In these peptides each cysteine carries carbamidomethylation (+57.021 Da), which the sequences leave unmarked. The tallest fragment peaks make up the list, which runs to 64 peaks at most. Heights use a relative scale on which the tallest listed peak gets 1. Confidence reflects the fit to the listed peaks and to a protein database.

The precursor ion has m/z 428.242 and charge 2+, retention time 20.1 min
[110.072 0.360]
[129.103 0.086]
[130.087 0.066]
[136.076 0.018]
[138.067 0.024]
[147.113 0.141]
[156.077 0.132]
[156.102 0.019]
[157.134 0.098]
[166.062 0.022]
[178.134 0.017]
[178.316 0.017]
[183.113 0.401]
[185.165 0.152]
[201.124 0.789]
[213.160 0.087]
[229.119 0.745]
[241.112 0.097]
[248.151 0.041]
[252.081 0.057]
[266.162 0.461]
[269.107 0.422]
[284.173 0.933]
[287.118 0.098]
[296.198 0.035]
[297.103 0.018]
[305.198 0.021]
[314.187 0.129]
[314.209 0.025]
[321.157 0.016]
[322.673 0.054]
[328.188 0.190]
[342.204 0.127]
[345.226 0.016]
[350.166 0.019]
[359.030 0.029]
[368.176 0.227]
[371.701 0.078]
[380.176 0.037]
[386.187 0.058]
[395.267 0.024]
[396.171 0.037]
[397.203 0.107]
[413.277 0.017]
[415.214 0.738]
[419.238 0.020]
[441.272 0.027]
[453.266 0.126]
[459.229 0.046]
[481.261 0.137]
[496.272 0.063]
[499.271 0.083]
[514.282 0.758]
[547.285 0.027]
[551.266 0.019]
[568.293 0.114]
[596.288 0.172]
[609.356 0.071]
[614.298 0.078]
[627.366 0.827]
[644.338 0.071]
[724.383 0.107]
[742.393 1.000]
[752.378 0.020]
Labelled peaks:
110.072 → H immonium
129.103 → y1-18
130.087 → y1-17
147.113 → y1
185.165 → internal-IV-28
201.124 → a2
213.160 → internal-IV
229.119 → b2
241.112 → internal-MH-28
266.162 → y2-18
269.107 → internal-MH
284.173 → y2
314.187 → y5^2+
314.209 → a3
328.188 → internal-DIV
342.204 → b3
368.176 → internal-VMH
371.701 → y6^2+
397.203 → y3-18
413.277 → a4
415.214 → y3
419.238 → precursor-18^2+
441.272 → b4
459.229 → internal-DIVM
481.261 → internal-IVMH
496.272 → y4-18
514.282 → y4
627.366 → y5
724.383 → y6-18
742.393 → y6
Proposed sequence: LDIVMHK
Match probability: 0.99
Elemental formula: C38H66N10O10S
Matched intensity: 81%
Cleavages seen: 6 of 6
Organism: Homo sapiens
Precursor neutral mass: 854.469 Da
Residues whose order the peaks leave open: none

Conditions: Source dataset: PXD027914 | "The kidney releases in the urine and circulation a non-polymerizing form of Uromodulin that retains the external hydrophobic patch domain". Derived from Homo sapiens. Experimental condition: method: Orbitrap Fusion Lumos, trypsin digest, EThcD. Cleaved with trypsin. Fragmented by HCD.